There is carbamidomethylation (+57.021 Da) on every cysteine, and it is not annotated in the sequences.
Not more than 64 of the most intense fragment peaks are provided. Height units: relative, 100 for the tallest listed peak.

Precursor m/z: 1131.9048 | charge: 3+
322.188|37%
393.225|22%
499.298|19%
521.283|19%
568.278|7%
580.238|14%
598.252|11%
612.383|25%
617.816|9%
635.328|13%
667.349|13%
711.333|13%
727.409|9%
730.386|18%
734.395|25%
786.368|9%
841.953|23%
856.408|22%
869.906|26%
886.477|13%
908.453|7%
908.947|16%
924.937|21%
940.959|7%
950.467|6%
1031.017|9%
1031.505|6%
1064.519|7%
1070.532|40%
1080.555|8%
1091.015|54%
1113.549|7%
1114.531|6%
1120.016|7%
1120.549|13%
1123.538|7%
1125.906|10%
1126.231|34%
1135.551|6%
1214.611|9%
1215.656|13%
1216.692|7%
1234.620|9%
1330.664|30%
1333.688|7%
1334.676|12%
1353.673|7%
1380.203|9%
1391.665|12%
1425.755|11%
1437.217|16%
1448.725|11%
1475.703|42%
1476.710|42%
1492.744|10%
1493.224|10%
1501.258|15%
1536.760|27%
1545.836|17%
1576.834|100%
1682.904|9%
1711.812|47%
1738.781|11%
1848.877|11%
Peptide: ALHAQNVSENAVVLVHPTCGPTQQDDIPGAVR
P(correct): 99%
Also possible: none in contention
PTMs: only the fixed ones
Formula: C144H233N45O48S
Theoretical neutral mass: 3392.6895 Da
Intensity explained: 55%
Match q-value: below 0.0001
Marked peaks:
  322.188 b3
  393.225 b4
  499.298 y5
  521.283 b5
  568.278 b11++
  612.383 y6
  617.816 b12++
  635.328 b6
  667.349 b13++
  727.409 y7
  734.395 b7
  841.953 b16++
  856.408 y16++
  924.937 y17++
  950.467 b9
  1031.017 y19++
  1064.519 b10
  1070.532 y30+++
  1080.555 y20++
  1125.906 prec-H2O+++
  1126.231 prec-NH3+++
  1135.551 b11
  1234.620 b12
  1330.664 y25++
  1333.688 b13
  1353.673 y13
  1380.203 y26++
  1391.665 b26++
  1437.217 y27++
  1492.744 y28-NH3++
  1501.258 y28++
  1536.760 y29++
  1545.836 b15
  1682.904 b16
  1711.812 y16
  1848.877 y17

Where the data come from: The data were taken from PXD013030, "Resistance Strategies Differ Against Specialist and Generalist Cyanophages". Recorded for this sample: organism: Synechococcus; treatment: cyanophage infection. Digestion protease: trypsin. The mass spectrometer used was Q Exactive, with HCD as the fragmentation method.